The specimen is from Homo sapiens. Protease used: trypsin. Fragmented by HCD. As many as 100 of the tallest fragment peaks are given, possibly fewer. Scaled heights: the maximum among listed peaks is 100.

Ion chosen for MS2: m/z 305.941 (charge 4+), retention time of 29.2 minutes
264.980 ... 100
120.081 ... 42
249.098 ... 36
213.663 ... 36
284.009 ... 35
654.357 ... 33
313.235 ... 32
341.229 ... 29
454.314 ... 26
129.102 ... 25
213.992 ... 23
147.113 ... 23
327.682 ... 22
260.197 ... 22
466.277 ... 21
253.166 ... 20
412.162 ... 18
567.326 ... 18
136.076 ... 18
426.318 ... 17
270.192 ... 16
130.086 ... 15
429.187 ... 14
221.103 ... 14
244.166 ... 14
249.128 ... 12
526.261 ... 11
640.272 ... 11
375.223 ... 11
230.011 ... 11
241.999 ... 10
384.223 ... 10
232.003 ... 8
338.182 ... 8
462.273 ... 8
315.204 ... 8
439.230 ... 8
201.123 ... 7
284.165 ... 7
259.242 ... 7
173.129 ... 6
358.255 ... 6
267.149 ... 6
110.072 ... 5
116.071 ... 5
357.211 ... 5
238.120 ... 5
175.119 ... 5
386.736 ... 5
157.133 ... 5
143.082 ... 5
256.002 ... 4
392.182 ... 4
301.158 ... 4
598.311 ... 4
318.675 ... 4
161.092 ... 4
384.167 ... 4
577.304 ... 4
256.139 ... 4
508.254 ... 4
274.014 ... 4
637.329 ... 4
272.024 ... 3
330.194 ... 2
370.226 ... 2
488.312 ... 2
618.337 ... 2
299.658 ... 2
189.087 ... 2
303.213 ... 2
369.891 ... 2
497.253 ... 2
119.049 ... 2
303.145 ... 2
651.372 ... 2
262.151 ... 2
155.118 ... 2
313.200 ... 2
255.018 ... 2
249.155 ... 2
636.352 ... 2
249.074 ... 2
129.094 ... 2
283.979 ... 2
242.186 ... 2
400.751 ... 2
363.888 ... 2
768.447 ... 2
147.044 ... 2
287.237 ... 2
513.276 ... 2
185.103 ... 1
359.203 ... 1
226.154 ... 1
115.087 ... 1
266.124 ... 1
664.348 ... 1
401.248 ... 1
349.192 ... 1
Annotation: y1-H2O = 129.102 | y1-NH3 = 130.086 | imm Y = 136.076 | y1 = 147.113 | b2-NH3 = 253.166 | b2 = 270.192 | y4(2+) = 284.165 | y2 = 303.213 | a3 = 313.235 | y5-H2O(2+) = 318.675 | y5(2+) = 327.682 | b3 = 341.229 | y9(3+) = 369.891 | y9(3+) 13C = 370.226 | y6-H2O(2+) = 375.223 | y6(2+) = 384.223 | a4 = 426.318 | b4 = 454.314 | y3 = 466.277 | internal-STYR = 508.254 | y4 = 567.326 | y5-H2O = 636.352 | y5-NH3 = 637.329 | y5 = 654.357
Top hit: IRAILSTYRK - 99%
PTMs: none
Molecular formula: C55H97N17O14
Calculated monoisotopic mass: 1219.7401 Da
Intensity explained: 37%
Cleavages seen: 9 of 9
Protein's organism: Homo sapiens